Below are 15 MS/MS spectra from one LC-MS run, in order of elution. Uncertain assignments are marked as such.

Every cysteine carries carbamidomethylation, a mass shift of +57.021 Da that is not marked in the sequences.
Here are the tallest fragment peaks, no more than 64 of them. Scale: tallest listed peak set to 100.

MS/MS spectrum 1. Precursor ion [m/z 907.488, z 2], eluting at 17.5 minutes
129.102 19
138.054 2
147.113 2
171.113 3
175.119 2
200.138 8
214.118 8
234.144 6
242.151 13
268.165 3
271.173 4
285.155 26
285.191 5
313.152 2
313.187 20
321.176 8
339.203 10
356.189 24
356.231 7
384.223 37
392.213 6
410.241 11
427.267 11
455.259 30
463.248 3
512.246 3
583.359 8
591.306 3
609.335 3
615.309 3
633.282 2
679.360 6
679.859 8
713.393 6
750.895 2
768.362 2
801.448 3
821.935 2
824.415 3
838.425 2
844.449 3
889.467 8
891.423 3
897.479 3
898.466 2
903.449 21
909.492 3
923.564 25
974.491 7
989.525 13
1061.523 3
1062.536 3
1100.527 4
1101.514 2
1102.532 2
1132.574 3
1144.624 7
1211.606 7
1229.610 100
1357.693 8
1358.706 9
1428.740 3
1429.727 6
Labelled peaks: 129.10 y(1)-H2O+, 147.11 y(1)+, 171.11 b(2)+, 200.14 int AK, 214.12 int AAA, 234.14 y(2)+, 242.15 b(3)+, 285.16 int AAAA, 285.19 a(4)+, 313.15 int APSG, 313.19 b(4)+, 321.18 y(3)+, 356.23 a(5)+, 384.22 b(5)+, 392.21 y(4)+, 427.27 a(6)+, 455.26 b(6)+, 463.25 y(5)+, 583.36 b(7)+, 591.31 y(7)+, 615.31 y(15)++, 679.36 y(16)++, 679.86 y(16)++ iso1, 824.42 b(21)-H2O++, 897.48 p-H2O++, 903.45 y(11)+, 974.49 y(12)+, 989.53 b(12)-NH3+, 1061.52 y(13)+, 1062.54 y(13)+ iso1, 1132.57 y(14)+, 1211.61 y(15)-H2O+, 1229.61 y(15)+, 1357.69 y(16)+, 1358.71 y(16)+ iso1, 1428.74 y(17)+
Possible peptides:
* VAAAAAKPASAPSGAGAAASSK at M+2	0.99
Taxon: Nasonia vitripennis; Order not shown by the fragments: V1-A2, P12-A15, G16-A17

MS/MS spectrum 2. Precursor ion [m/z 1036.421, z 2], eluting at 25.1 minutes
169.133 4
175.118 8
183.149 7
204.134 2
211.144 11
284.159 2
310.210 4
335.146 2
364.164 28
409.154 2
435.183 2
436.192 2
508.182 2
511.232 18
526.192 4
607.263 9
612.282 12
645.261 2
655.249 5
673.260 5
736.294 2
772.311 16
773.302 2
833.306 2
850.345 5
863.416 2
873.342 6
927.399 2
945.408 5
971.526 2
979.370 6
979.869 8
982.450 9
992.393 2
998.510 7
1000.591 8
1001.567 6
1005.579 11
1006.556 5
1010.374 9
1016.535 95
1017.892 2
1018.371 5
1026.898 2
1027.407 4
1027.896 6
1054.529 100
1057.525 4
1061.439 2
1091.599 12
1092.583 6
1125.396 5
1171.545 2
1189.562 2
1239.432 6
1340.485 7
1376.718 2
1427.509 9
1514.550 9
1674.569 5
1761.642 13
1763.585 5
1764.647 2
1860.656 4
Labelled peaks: 175.12 y(1)+, 183.15 a(2)+, 211.14 b(2)+, 284.16 int PVS, 310.21 b(3)+, 335.15 y(2)+, 436.19 y(3)+, 607.26 y(5)+, 736.29 y(6)+, 833.31 y(7)-NH3+, 850.35 y(7)+, 979.37 y(17)++, 979.87 y(17)++ iso1, 1010.37 y(8)+, 1026.90 p-H2O++, 1027.41 p-NH3++, 1061.44 b(10)+, 1125.40 y(9)+, 1239.43 y(10)+, 1340.49 y(11)+, 1427.51 y(12)+, 1514.55 y(13)+, 1674.57 y(14)+, 1761.64 y(15)+, 1860.66 y(16)+
Possible peptides:
* LPVSCSSTNDCNEGNTCR at M+1	0.99
Taxon: Nasonia vitripennis; Order not shown by the fragments: G14-N15

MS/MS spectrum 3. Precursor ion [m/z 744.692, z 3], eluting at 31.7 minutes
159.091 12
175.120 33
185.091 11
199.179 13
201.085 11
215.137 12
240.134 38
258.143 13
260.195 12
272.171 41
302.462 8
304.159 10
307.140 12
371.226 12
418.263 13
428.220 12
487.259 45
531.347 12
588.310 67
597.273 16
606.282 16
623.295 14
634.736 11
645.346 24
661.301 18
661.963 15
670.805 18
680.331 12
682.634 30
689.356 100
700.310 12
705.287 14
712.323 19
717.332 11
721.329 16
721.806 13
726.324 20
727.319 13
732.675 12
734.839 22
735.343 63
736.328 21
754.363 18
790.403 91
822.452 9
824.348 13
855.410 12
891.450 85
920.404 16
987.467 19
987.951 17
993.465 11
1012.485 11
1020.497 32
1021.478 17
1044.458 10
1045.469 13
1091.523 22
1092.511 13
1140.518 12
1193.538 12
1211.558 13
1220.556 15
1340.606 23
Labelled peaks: 159.09 imm W, 175.12 y(1)+, 201.09 int EA, 215.14 int LT, 240.13 b(2)-H2O+, 258.14 b(2)+, 272.17 y(2)+, 371.23 b(3)+, 487.26 y(4)+, 588.31 y(5)+, 597.27 b(10)-H2O++, 606.28 b(10)++, 670.81 b(11)++, 689.36 y(6)+, 712.32 b(12)-H2O++, 721.33 b(12)++, 790.40 y(7)+, 891.45 y(8)+, 987.47 y(17)++, 993.47 b(8)-H2O+, 1020.50 y(9)+, 1091.52 y(10)+, 1140.52 b(9)+, 1193.54 b(10)-H2O+, 1211.56 b(10)+, 1220.56 y(11)+, 1340.61 b(11)+
Possible peptides:
* EKLTSHWEEAETTTTSQPR at M+1	0.99
Order not shown by the fragments: E1-K2, T4-E8, S16-Q17

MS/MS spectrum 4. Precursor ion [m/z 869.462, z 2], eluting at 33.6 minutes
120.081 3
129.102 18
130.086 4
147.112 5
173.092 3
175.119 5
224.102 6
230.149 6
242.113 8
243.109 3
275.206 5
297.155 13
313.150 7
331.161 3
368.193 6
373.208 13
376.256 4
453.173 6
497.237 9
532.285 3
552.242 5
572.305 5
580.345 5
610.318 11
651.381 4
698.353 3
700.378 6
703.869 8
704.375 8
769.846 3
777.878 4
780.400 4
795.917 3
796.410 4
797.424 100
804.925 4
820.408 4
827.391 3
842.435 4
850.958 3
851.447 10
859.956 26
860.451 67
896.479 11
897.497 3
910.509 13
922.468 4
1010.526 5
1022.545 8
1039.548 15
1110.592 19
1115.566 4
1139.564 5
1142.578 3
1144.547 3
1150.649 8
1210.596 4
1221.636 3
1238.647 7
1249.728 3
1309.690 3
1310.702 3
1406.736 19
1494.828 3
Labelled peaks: 120.08 imm F, 129.10 y(1)-H2O+, 130.09 y(1)-NH3+, 147.11 y(1)+, 243.11 b(2)+, 275.21 y(2)+, 376.26 y(3)+, 580.35 y(5)+, 651.38 y(6)+, 698.35 b(7)-NH3+, 795.92 b(15)++, 796.41 y(15)-NH3++, 804.93 y(15)++, 827.39 b(8)-NH3+, 859.96 p-H2O++, 860.45 p-NH3++, 1022.55 y(9)+, 1139.56 b(11)-H2O+, 1150.65 y(10)+, 1249.73 y(11)+, 1494.83 y(14)+
Possible peptides:
* QNSGTVKEEIAGFTKK at M+1	0.99
Taxon: Nasonia vitripennis; Order not shown by the fragments: S3-T5, E8-I10, G12-F13

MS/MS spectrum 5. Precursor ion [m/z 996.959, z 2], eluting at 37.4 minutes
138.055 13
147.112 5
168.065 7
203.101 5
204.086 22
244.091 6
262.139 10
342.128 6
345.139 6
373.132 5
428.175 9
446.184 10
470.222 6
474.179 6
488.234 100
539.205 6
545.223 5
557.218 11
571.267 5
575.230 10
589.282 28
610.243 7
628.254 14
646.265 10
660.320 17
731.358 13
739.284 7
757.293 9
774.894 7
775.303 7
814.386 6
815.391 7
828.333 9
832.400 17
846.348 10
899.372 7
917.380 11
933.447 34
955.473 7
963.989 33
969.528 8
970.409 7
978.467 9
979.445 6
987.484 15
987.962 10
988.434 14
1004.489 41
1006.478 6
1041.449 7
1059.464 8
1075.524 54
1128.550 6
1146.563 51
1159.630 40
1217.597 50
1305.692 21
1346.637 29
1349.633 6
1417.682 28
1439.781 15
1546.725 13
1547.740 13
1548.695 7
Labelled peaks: 147.11 y(1)+, 203.10 b(2)+, 244.09 int GGE, 262.14 y(2)+, 342.13 int PED, 345.14 int TGGE, 373.13 int GGEE, 428.18 b(5)-H2O+, 446.18 b(5)+, 470.22 y(4)-H2O+, 488.23 y(4)+, 557.22 b(6)-H2O+, 571.27 y(5)-H2O+, 575.23 b(6)+, 589.28 y(5)+, 628.25 b(7)-H2O+, 646.27 b(7)+, 660.32 y(6)+, 731.36 y(7)+, 757.29 b(8)-H2O+, 775.30 b(8)+, 814.39 y(8)-H2O+, 815.39 y(8)-H2O+ iso1, 828.33 b(9)-H2O+, 832.40 y(8)+, 846.35 b(9)+, 899.37 b(10)-H2O+, 917.38 b(10)+, 933.45 y(9)+, 970.41 b(11)-H2O+, 988.43 b(11)+, 1004.49 y(10)+, 1041.45 b(12)-H2O+, 1059.46 b(12)+, 1075.52 y(11)+, 1128.55 y(12)-H2O+, 1146.56 y(12)+, 1217.60 y(13)+, 1346.64 y(14)+, 1417.68 y(15)+, 1546.73 y(16)+, 1547.74 y(16)+ iso1
Possible peptides:
* TTGGEEAEAAAATTAATPEDK at M+1	0.99
Taxon: Nasonia vitripennis; Order not shown by the fragments: G3-E5, P18-E19

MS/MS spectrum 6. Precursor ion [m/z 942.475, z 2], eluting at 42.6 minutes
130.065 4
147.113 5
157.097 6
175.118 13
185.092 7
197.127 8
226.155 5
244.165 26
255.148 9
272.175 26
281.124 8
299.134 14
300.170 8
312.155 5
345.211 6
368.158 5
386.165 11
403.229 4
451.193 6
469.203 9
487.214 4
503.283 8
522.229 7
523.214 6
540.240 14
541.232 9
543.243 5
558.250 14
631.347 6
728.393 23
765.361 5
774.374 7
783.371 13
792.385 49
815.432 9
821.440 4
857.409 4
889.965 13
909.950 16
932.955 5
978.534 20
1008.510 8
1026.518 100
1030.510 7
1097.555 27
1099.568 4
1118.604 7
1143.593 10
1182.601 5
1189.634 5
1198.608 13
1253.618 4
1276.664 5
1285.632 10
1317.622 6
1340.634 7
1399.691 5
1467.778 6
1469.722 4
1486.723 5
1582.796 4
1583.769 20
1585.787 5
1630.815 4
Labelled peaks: 147.11 y(1)+, 157.10 int PS-CO, 185.09 int PS, 226.16 y(2)-H2O+, 244.17 y(2)+, 272.18 a(2)+, 281.12 int PSN-H2O, 299.13 int PSN, 300.17 b(2)+, 345.21 y(3)+, 386.17 int PSNS, 487.21 int PSNST, 503.28 y(5)+, 558.25 int PSNSTA, 631.35 y(7)+, 728.39 y(8)+, 783.37 y(17)-H2O++, 792.39 y(17)++, 815.43 y(9)+, 857.41 b(8)+, 932.96 p-H2O++, 1008.51 y(11)-H2O+, 1026.52 y(11)+, 1097.56 y(12)+, 1198.61 y(13)+, 1285.63 y(14)+, 1399.69 y(15)+, 1486.72 y(16)+, 1583.77 y(17)+
Possible peptides:
* WLPSNSTAPNSPGASATPK at M+1	0.99
Taxon: Nasonia vitripennis; Order not shown by the fragments: W1-L2, P9-N10, G13-A14, S15-A16

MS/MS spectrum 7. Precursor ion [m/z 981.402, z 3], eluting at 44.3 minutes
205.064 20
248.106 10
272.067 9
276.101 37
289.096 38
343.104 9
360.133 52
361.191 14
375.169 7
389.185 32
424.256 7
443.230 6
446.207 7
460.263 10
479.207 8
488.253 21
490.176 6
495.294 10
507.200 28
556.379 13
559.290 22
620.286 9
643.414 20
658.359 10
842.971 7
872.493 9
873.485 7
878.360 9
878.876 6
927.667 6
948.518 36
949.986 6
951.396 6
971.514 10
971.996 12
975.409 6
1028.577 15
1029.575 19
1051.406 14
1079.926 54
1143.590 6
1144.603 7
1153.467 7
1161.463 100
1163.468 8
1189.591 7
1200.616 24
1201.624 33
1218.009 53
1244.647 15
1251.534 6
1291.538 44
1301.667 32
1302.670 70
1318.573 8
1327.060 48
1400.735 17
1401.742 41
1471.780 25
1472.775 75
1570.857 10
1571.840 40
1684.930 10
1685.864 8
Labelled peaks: 272.07 b(2)-NH3+, 289.10 b(2)+, 343.10 b(3)-NH3+, 360.13 b(3)+, 479.21 a(4)+, 490.18 b(4)-NH3+, 507.20 b(4)+, 620.29 b(5)+, 878.36 y(14)++, 951.40 y(7)+, 1051.41 y(17)++, 1079.93 y(18)++, 1161.46 y(19)++, 1218.01 y(20)++, 1291.54 y(21)++, 1327.06 y(22)++
Possible peptides:
* CQAFIYGGCEGNANRYETEEQCER at M+1	0.90
Order not shown by the fragments: C1-Q2, G8-E10, G11-E17, T18-R24

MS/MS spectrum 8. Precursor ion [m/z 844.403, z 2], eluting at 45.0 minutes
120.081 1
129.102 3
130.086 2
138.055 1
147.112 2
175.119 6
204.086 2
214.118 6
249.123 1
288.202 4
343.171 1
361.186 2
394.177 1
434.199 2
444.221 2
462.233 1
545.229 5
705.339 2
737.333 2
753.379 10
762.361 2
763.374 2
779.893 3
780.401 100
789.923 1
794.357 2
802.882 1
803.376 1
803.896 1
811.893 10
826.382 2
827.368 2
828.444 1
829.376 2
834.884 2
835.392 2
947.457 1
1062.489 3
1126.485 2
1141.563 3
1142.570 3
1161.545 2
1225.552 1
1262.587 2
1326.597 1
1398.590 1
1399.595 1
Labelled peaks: 120.08 imm F, 175.12 y(1)+, 288.20 y(2)+, 343.17 b(3)+, 545.23 b(5)+, 827.37 b(8)+, 834.88 p-NH3++, 835.39 p-NH3++ iso1, 1141.56 y(10)+, 1142.57 y(10)+ iso1, 1326.60 y(12)-NH3+, 1398.59 b(13)+, 1399.60 b(13)+ iso1
Possible peptides:
* RADSDPNAPPFDDLR at M+2	0.75
* none of these	0.25

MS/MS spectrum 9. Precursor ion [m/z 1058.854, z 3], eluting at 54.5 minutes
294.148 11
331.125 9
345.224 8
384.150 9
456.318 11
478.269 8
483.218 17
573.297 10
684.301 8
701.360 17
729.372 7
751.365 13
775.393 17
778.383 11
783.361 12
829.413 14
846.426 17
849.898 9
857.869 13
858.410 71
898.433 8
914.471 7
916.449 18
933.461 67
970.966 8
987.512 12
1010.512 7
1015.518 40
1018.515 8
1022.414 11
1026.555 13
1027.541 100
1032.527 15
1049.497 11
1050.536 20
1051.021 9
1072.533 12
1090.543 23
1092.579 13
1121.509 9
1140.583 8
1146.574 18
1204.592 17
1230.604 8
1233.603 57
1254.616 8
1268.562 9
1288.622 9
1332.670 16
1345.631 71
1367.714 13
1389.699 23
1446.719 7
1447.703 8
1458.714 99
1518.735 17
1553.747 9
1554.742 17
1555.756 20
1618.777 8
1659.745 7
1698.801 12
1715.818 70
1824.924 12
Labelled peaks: 331.13 int GGTD, 345.22 y(3)+, 384.15 int PGDN, 483.22 int PGDNV, 573.30 b(5)+, 701.36 b(6)+, 775.39 y(7)+, 778.38 b(15)++, 829.41 b(7)+, 846.43 y(8)+, 849.90 y(17)-NH3++, 858.41 y(17)++, 898.43 b(8)-H2O+, 916.45 b(8)+, 933.46 y(9)+, 970.97 b(19)++, 1015.52 b(9)+, 1032.53 y(10)+, 1072.53 b(10)+, 1146.57 y(11)+, 1230.60 b(12)+, 1233.60 y(12)+, 1332.67 y(13)+, 1345.63 b(13)+, 1446.72 y(14)+, 1458.71 b(14)+, 1555.76 b(15)+, 1618.78 y(16)+, 1698.80 y(17)-NH3+, 1715.82 y(17)+
Possible peptides:
* RTESVQQSVGGTDIPGDNVSNVSASEVDVAR at M+1	0.99
Order not shown by the fragments: R1-V5, G11-T12, G16-D17, S25-D28, V29-R31

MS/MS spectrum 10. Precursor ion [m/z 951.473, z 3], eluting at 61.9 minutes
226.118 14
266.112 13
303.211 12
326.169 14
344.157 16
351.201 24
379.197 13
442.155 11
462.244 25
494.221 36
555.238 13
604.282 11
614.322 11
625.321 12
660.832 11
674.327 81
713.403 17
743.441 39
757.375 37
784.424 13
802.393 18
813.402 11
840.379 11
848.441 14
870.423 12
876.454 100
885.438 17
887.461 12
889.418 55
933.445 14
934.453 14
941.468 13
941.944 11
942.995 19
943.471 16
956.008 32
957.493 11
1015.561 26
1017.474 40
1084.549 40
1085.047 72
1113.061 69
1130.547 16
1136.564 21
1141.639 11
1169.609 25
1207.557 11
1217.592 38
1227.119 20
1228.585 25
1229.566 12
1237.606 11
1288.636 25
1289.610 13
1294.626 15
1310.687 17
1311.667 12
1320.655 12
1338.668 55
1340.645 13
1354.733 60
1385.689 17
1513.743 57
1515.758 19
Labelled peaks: 266.11 b(3)-H2O+, 303.21 y(2)+, 379.20 b(4)-H2O+, 494.22 b(5)-H2O+, 625.32 b(6)+, 743.44 y(6)+, 956.01 y(17)++, 1084.55 y(19)++, 1085.05 y(19)++ iso1, 1113.06 y(20)++, 1169.61 y(21)++, 1227.12 y(22)++
Possible peptides:
* EGPIDLGPCPSGDQWVQAAKPTIEKR at M+3	0.90
Taxon: Nasonia vitripennis; Order not shown by the fragments: E1-I4, P8-C9, P10-K20, P21-E24, K25-R26

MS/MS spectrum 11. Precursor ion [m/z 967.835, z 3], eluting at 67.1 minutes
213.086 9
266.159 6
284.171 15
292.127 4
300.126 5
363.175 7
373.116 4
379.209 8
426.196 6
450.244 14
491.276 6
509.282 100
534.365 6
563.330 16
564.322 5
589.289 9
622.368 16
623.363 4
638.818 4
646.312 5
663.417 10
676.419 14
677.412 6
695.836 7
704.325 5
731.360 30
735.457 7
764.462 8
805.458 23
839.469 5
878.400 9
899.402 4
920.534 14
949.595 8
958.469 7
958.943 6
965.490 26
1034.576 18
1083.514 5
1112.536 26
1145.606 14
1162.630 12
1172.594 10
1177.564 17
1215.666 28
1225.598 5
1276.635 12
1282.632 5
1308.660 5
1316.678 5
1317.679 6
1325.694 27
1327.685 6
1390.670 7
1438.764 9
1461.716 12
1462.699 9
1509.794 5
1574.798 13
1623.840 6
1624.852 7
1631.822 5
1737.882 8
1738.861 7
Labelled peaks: 213.09 int PD, 266.16 y(2)-H2O+, 284.17 y(2)+, 292.13 int YQ, 363.18 int PQH, 373.12 int CPD, 379.21 b(4)+, 426.20 int PDVN, 450.24 b(5)+, 509.28 y(4)+, 563.33 b(6)+, 589.29 b(11)++, 622.37 y(5)+, 638.82 b(12)++, 676.42 b(7)+, 695.84 b(13)++, 731.36 b(14)++, 735.46 y(6)+, 805.46 b(8)+, 920.53 y(8)+, 965.49 b(9)+, 1034.58 y(9)+, 1112.54 y(19)++, 1145.61 y(10)-NH3+, 1162.63 y(10)+, 1177.56 b(11)+, 1276.64 b(12)+, 1308.66 b(24)++, 1325.69 y(11)+, 1390.67 b(13)+, 1438.76 y(12)+, 1461.72 b(14)+, 1509.79 y(13)+, 1574.80 b(15)+, 1623.84 y(14)+, 1624.85 y(14)+ iso1, 1737.88 b(16)+
Possible peptides:
* AVAHALLECPDVNALYQNGQIIPQHK at M+2	0.99
Taxon: Nasonia vitripennis; Order not shown by the fragments: A1-H4, P10-D11, G19-Q20, P23-Q24, H25-K26

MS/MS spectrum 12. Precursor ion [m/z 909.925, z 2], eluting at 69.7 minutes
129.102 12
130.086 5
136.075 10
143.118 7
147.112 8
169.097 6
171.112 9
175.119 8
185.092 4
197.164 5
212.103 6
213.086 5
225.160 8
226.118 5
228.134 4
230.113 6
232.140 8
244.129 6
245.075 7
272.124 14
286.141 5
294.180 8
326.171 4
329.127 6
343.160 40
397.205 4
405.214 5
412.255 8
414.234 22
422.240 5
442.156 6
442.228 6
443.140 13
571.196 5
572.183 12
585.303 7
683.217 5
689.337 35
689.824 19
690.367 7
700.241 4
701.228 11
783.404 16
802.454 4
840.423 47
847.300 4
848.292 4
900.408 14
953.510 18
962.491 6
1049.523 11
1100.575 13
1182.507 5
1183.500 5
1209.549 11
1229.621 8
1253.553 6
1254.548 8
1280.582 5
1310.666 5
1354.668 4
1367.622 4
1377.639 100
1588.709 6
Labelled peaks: 129.10 y(1)-H2O+, 130.09 y(1)-NH3+, 136.08 imm Y, 147.11 y(1)+, 212.10 b(2)-H2O+, 213.09 b(2)-NH3+, 230.11 b(2)+, 294.18 y(2)+, 405.21 y(3)-NH3+, 422.24 y(3)+, 442.16 b(4)-H2O+, 443.14 b(4)-NH3+, 571.20 b(5)-H2O+, 572.18 b(5)-NH3+, 585.30 y(4)+, 700.24 b(6)-H2O+, 701.23 b(6)-NH3+, 783.40 y(6)+, 840.42 y(7)+, 848.29 b(7)-NH3+, 900.41 p-H2O++, 953.51 y(8)+, 1100.58 y(9)+, 1229.62 y(10)+, 1588.71 y(13)+
Possible peptides:
* QTDDEEFLGPTYQFK at M+1	0.90
Taxon: Nasonia vitripennis; Order not shown by the fragments: Q1-T2, D3-E5, P10-T11

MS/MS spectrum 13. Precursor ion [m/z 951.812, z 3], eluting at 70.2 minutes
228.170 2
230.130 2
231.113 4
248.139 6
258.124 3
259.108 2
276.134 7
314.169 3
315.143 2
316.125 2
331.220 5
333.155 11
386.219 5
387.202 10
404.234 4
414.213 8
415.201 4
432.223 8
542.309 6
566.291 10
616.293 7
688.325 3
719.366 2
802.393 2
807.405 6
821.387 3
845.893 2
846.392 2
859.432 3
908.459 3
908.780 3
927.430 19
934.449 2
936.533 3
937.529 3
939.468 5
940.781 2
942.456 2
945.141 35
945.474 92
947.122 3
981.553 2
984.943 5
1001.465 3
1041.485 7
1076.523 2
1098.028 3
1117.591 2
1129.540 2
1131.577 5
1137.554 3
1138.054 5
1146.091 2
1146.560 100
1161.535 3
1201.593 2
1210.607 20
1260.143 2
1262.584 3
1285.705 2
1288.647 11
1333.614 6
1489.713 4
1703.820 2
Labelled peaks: 228.17 int VK, 248.14 a(2)+, 258.12 b(2)-H2O+, 259.11 b(2)-NH3+, 276.13 b(2)+, 315.14 b(3)-H2O+, 316.13 b(3)-NH3+, 331.22 y(2)+, 333.16 b(3)+, 414.21 b(4)-H2O+, 415.20 b(4)-NH3+, 432.22 b(4)+, 542.31 b(5)-H2O+, 566.29 y(9)++, 688.33 y(11)++, 845.89 y(14)++, 846.39 y(14)++ iso1, 859.43 y(22)+++, 908.46 b(16)-H2O++, 927.43 y(15)++, 945.14 p-H2O+++, 945.47 p-NH3+++, 981.55 b(9)-NH3+, 984.94 y(16)++, 1001.47 y(8)-NH3+, 1041.49 y(17)++, 1098.03 y(18)++, 1131.58 y(9)+, 1137.55 y(19)-H2O++, 1138.05 y(19)-NH3++, 1146.56 y(19)++, 1201.59 y(20)-H2O++, 1210.61 y(20)++, 1260.14 y(21)++, 1288.65 y(22)++, 1703.82 b(15)-NH3+
Possible peptides:
* QFGVKPILDYSVEEDITQEEAERR at M+2	0.99
Order not shown by the fragments: Q1-F2, S11-E13, E14-D15, I16-E22

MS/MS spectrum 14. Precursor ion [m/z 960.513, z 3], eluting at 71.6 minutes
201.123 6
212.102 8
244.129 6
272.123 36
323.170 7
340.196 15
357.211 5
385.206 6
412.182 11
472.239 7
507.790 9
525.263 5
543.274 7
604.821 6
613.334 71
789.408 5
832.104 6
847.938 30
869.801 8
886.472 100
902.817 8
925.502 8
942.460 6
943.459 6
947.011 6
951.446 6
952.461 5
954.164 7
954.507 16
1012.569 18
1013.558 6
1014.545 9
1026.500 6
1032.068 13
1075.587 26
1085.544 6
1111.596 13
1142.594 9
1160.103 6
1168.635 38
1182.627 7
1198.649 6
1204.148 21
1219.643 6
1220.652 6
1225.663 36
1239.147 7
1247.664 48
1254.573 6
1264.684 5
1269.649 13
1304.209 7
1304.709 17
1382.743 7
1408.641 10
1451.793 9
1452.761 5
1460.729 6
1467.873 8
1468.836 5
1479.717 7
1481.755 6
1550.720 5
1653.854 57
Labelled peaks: 201.12 int LS, 212.10 int PN, 244.13 a(3)+, 272.12 b(3)+, 340.20 int PNK, 357.21 a(4)+, 385.21 b(4)+, 472.24 b(5)+, 507.79 y(9)++, 525.26 b(6)-H2O+, 543.27 b(6)+, 604.82 y(11)-NH3++, 613.33 y(11)++, 789.41 y(7)+, 869.80 y(24)+++, 886.47 y(8)+, 947.01 y(17)++, 954.16 p-H2O+++, 954.51 p-NH3+++, 1032.07 y(19)++, 1075.59 y(20)++, 1111.60 y(10)-NH3+, 1142.59 b(11)+, 1160.10 y(21)-NH3++, 1168.64 y(21)++, 1204.15 y(22)++, 1225.66 y(11)+, 1239.15 y(23)-NH3++, 1247.66 y(23)++, 1304.21 y(24)++, 1304.71 y(24)++ iso1, 1451.79 b(14)+, 1653.85 b(16)+
Possible peptides:
* GDVLSAWSGIRPLVSDPNKPNTQSLAR at M+1	0.99
Taxon: Nasonia vitripennis; Order not shown by the fragments: G1-V3, G9-I10, P12-V14, S15-D16, P17-N18, N21-R27

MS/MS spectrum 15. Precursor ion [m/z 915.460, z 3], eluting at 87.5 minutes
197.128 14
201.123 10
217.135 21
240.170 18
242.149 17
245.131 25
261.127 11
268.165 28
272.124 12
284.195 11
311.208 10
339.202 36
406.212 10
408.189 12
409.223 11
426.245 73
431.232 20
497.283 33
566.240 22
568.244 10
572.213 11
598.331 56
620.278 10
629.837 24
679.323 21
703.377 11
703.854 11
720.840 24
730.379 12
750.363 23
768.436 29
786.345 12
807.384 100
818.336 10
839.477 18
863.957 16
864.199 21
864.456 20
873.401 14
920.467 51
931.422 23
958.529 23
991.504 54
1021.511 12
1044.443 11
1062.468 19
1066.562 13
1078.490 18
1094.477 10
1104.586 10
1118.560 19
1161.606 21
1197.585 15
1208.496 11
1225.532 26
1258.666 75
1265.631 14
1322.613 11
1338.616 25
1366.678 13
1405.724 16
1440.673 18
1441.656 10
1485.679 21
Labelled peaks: 217.14 a(2)+, 242.15 int GIA, 245.13 b(2)+, 261.13 y(2)-NH3+, 268.17 int PGI, 339.20 int PGIA, 406.21 y(4)+, 408.19 b(3)+, 566.24 y(5)+, 568.24 int PGQGNN, 629.84 y(13)++, 679.32 y(6)+, 703.38 y(14)++, 750.36 y(7)+, 807.38 y(8)+, 920.47 y(9)+, 991.50 y(10)+, 1044.44 b(10)-H2O+, 1062.47 b(10)+, 1104.59 y(11)+, 1161.61 y(12)+, 1208.50 b(11)-NH3+, 1225.53 b(11)+, 1258.67 y(13)+, 1338.62 b(12)+, 1405.72 y(14)+, 1485.68 b(13)+
Possible peptides:
* MLYPGQGNNSYIFPGIALGAICAGMK at M+1	0.99
Order not shown by the fragments: M1-L2, P4-S10, A23-K26

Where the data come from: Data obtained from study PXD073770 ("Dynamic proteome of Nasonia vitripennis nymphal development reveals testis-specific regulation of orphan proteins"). Organism of origin: Nasonia vitripennis. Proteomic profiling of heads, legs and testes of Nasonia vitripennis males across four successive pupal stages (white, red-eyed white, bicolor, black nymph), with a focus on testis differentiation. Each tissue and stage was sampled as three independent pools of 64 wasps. Digestion: trypsin. Measured on Q Exactive HF.